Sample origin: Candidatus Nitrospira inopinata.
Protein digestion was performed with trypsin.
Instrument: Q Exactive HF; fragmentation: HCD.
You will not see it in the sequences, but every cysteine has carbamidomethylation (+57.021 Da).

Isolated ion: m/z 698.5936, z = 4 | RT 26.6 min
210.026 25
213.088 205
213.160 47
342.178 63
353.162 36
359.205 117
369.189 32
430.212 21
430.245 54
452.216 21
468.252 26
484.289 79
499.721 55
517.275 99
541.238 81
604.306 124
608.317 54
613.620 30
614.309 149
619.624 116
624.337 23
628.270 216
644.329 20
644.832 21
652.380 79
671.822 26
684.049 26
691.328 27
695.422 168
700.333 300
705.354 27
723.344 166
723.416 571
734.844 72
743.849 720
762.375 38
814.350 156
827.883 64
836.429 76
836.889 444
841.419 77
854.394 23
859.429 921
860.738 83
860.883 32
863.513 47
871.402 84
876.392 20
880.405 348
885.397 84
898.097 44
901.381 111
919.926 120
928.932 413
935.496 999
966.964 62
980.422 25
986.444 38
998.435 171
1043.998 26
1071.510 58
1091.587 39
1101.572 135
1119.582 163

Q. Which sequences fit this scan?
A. VLDRPAAPDPSWSGDRPDPGTSSAPSR (99%)

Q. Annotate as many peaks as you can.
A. {"213.088": "int(PD)", "213.160": "b2", "342.178": "y3-NH3", "359.205": "y3", "369.189": "int(DRP)", "430.245": "y4", "452.216": "int(PAAPD)", "468.252": "b9++", "484.289": "b4", "517.275": "y5", "604.306": "y6", "614.309": "y12++", "619.624": "y18+++", "644.329": "b12-H2O++", "644.832": "b12-H2O++ isotope", "652.380": "b6", "671.822": "y13++", "691.328": "y14-H2O++", "695.422": "a7", "700.333": "y14++", "705.354": "y7", "723.416": "b7", "734.844": "y15-H2O++", "743.849": "y15++", "762.375": "y8", "827.883": "y16-H2O++", "836.889": "y16++", "841.419": "y9-H2O", "859.429": "y9", "871.402": "y17-H2O++", "880.405": "y17++", "898.097": "y26+++", "919.926": "y18-H2O++", "928.932": "y18++", "935.496": "b9", "966.964": "b18++", "986.444": "y19++", "1043.998": "b20++", "1071.510": "y11", "1091.587": "a11", "1101.572": "b11-H2O", "1119.582": "b11"}

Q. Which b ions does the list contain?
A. b2, b4, b6, b7, b9, b11, b18 and b20.